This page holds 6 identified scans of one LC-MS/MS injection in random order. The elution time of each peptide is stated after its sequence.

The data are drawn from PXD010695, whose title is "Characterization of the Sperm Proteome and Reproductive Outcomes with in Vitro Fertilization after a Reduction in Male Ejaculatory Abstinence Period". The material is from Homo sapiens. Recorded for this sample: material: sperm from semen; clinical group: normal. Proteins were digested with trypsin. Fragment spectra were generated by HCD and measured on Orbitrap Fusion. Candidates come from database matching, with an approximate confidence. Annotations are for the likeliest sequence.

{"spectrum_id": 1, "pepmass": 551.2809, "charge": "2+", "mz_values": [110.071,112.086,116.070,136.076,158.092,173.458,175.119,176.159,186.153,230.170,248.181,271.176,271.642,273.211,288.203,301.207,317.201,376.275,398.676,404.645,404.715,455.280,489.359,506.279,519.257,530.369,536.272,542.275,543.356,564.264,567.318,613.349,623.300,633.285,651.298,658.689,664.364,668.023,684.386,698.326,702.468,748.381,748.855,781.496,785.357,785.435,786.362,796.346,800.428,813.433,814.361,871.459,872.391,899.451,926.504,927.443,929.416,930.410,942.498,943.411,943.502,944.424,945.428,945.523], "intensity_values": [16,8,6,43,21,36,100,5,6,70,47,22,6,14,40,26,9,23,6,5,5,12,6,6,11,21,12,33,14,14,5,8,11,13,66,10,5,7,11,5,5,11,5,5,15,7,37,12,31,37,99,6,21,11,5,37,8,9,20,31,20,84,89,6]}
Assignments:
y1: 175.119
y2: 288.203
y5: 698.326
y6: 785.357
b1: 317.201
b3: 564.264
b4: 651.298
b5: 814.361
b6: 927.443
y1-NH3: 158.092
y2-NH3: 271.176
b4-H2O: 633.285
b5-H2O: 796.346
a3: 536.272
a4: 623.300
a5: 786.362
a6: 899.451
precursor-H2O^2+: 542.275
imm R-NH3: 112.086
imm Y: 136.076
intact tag: 230.170
Call: [TMT6plex]-SSC[Carbamidomethyl]SYLR
Est. probability: 99%
Could also be: none
Probably co-isolated: [TMT6plex]-APNTAELR/2 at m/z 550.82, with b4 613.349, b5 684.386, y7 800.428, b6 813.433
tR = 14.7 min

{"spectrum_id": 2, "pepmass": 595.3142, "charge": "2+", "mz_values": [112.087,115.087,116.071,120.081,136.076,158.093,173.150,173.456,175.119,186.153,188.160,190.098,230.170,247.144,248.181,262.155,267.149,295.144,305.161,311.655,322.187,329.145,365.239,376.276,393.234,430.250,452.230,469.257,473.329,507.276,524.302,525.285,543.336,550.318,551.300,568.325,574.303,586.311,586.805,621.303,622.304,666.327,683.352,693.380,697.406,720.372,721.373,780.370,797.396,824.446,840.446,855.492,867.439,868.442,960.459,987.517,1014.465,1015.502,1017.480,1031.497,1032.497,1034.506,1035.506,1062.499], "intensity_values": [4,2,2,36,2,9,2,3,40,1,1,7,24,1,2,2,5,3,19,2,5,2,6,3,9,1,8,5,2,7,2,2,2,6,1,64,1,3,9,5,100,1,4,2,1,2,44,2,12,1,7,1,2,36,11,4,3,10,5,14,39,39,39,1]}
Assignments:
y1: 175.119
y2: 322.187
y3: 469.257
y4: 568.325
y5: 683.352
y6: 797.396
b1: 393.234
b2: 507.276
b3: 622.304
b4: 721.373
b5: 868.442
b6: 1015.502
y1-NH3: 158.093
y2-NH3: 305.161
y3-NH3: 452.230
y4-H2O: 550.318
y4-NH3: 551.300
y5-NH3: 666.327
y6-NH3: 780.370
a1: 365.239
a4: 693.380
a5: 840.446
a6: 987.517
precursor-H2O^2+: 586.311
precursor-NH3^2+: 586.805
int. VF: 247.144
int. FF-CO: 267.149
int. FF: 295.144
int. NDV: 329.145
imm R-NH3: 112.087
imm F: 120.081
imm Y: 136.076
intact tag: 230.170
Call: [TMT6plex]-YNDVFFR
Est. probability: 99%
Could also be: none
tR = 26.2 min

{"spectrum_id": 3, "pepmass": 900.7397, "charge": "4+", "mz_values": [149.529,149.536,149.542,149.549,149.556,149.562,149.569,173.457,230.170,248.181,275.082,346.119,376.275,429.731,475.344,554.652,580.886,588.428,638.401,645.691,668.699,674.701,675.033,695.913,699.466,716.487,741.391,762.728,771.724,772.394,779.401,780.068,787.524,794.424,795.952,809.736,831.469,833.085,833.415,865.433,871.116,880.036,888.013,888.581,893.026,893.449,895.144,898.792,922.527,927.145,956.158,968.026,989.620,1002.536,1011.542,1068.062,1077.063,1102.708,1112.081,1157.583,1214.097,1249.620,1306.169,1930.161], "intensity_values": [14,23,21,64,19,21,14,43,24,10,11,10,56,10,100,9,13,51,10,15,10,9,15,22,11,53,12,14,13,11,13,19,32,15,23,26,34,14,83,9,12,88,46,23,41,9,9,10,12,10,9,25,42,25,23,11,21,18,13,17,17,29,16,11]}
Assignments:
y1: 376.275
y2: 475.344
y3: 588.428
y4: 716.487
y5: 787.524
y6: 888.581
y7: 989.620
y8: 1102.708
b4^2+: 580.886
b5^2+: 638.401
b6^2+: 695.913
b8^2+: 795.952
b9^2+: 831.469
b9^3+: 554.652
b10^2+: 888.013
b11^2+: 968.026
b11^3+: 645.691
b12^2+: 1011.542
b12^3+: 674.701
b13^2+: 1077.063
b14^3+: 771.724
b15^2+: 1214.097
b15^3+: 809.736
b16^2+: 1249.620
b16^3+: 833.415
b17^2+: 1306.169
b17^3+: 871.116
y4-NH3: 699.466
b12-H2O^2+: 1002.536
b13-H2O^2+: 1068.062
int. C[Carbamidomethyl]N: 275.082
int. C[Carbamidomethyl]NA: 346.119
intact tag: 230.170
b12^3+ isotope: 675.033
Call: [TMT6plex]-K[TMT6plex]K[TMT6plex]TDDDAEAIC[Carbamidomethyl]SMC[Carbamidomethyl]NALTTAQIVK[TMT6plex]
Est. probability: 99%
Could also be: none
tR = 29.0 min

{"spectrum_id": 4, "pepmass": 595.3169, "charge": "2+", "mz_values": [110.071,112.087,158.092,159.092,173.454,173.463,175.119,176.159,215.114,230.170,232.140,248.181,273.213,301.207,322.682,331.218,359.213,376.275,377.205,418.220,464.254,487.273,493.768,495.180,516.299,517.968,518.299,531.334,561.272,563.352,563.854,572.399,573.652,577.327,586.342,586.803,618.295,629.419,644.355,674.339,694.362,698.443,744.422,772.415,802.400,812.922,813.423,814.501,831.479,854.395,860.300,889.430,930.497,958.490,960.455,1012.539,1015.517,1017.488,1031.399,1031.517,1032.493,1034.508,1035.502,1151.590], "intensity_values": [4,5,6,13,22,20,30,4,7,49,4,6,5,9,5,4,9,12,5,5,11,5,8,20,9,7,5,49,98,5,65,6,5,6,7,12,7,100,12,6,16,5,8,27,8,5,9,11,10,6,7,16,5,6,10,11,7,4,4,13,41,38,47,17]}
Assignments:
y1: 175.119
y2: 232.140
y3: 418.220
y5: 674.339
y6: 802.400
y7: 889.430
b1: 301.207
b3: 516.299
b4: 644.355
b5: 772.415
b6: 958.490
b7: 1015.517
y1-NH3: 158.092
y2-NH3: 215.114
a1: 273.213
a5: 744.422
a6: 930.497
precursor-NH3^2+: 586.803
imm R-NH3: 112.087
imm W: 159.092
intact tag: 230.170
Call: [TMT6plex]-ASQQQWGR
Est. probability: 99%
Could also be: none
tR = 13.5 min

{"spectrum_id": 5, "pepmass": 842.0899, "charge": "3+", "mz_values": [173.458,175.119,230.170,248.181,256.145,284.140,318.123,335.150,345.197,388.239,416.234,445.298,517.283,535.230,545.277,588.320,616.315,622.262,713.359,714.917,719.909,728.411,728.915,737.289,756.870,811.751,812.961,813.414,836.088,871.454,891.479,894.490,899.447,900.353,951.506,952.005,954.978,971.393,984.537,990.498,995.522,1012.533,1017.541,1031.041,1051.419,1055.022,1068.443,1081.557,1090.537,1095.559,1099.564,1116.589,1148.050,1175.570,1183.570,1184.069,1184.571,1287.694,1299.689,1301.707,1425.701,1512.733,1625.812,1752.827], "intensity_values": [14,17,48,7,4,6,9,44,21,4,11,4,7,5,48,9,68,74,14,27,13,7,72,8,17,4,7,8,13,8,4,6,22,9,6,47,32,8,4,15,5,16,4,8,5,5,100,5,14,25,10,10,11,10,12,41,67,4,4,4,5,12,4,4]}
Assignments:
y1: 175.119
y2: 335.150
y4: 535.230
y5: 622.262
y6: 737.289
y7: 900.353
y8: 971.393
y9: 1068.443
y10: 1425.701
y11: 1512.733
y11^2+: 756.870
y12: 1625.812
y12^2+: 813.414
y14^2+: 954.978
y15^2+: 990.498
y16^2+: 1055.022
y17^2+: 1090.537
b1: 345.197
b2: 416.234
b3: 545.277
b4: 616.315
b6: 899.447
b7: 1012.533
b8: 1099.564
b9^2+: 728.915
b11^2+: 812.961
b12^2+: 894.490
b13^2+: 952.005
b14^2+: 995.522
b15^2+: 1031.041
b16^2+: 1095.559
b17^2+: 1175.570
y2-NH3: 318.123
y9-NH3: 1051.419
b8-H2O: 1081.557
b9-H2O^2+: 719.909
a2: 388.239
a3: 517.283
a4: 588.320
a6: 871.454
a7: 984.537
precursor-H2O^3+: 836.088
int. PW-CO: 256.145
int. PW: 284.140
int. SK[TMT6plex]: 445.298
intact tag: 230.170
Call: [TMT6plex]-DAEAPWLSK[TMT6plex]PAYDSAEC[Carbamidomethyl]R
Est. probability: 99%
Could also be: none
tR = 24.5 min

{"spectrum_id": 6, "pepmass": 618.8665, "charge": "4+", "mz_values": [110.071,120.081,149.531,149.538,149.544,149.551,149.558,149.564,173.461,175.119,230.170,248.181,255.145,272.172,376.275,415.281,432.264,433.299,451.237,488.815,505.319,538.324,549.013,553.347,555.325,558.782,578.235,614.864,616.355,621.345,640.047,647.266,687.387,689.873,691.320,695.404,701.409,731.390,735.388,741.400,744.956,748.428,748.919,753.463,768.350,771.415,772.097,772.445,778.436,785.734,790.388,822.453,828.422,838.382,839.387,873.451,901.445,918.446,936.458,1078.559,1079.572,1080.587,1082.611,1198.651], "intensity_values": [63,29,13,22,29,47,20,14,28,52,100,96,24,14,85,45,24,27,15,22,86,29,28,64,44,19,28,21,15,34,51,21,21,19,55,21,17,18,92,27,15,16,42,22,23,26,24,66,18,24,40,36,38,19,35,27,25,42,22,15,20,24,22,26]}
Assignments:
y1: 175.119
y2: 272.172
y5: 555.325
y8: 828.422
y12^2+: 748.919
y13^2+: 822.453
b3^2+: 415.281
b4^2+: 488.815
b8^3+: 549.013
b11^3+: 640.047
b13^3+: 701.409
y2-NH3: 255.145
imm F: 120.081
intact tag: 230.170
Call: [TMT6plex]-K[TMT6plex]LEFPVK[TMT6plex]DSGEPSVPR
Est. probability: 99%
Could also be: none
tR = 22.3 min